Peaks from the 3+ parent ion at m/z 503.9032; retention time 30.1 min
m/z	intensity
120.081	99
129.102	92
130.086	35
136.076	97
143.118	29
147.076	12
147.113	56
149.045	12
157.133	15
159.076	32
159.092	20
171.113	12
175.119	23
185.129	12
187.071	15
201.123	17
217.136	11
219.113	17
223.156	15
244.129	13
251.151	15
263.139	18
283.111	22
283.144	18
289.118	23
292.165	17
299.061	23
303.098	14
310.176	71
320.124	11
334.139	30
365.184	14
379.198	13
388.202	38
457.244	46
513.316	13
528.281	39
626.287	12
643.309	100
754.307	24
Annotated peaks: {"120.08": "imm. F", "129.10": "y(1)-H2O", "130.09": "y(1)-NH3", "136.08": "imm. Y", "143.12": "GL-CO internal", "147.08": "y(2)-NH3++", "147.11": "y(1)", "159.08": "EG-CO internal", "171.11": "GL internal", "187.07": "EG internal", "219.11": "AF internal", "283.11": "a(2)", "292.17": "y(2)-H2O", "310.18": "y(2)", "334.14": "N[+0.9840]AF internal", "457.24": "y(3)", "528.28": "y(4)", "626.29": "y(5)-NH3", "643.31": "y(5)", "754.31": "b(6)"}
Call: M[+15.9949]YKEEGLN[+0.9840]AFYK (very strong, 99%)
Calculated monoisotopic mass: 1508.6857 Da; Precursor error: +1.3 ppm; Explained intensity: 72%; Observed mass: 1508.688 Da; Order taken from the database: M1-G6

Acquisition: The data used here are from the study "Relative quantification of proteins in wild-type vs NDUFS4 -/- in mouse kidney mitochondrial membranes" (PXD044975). Sample species: Mus musculus. The sample: material: kidney mitochondrial membranes; genotype: wild type; health: healthy; time: age 4-5 weeks. Proteins were subjected to digestion with trypsin. Instrument = Q Exactive HF; fragmentation = HCD.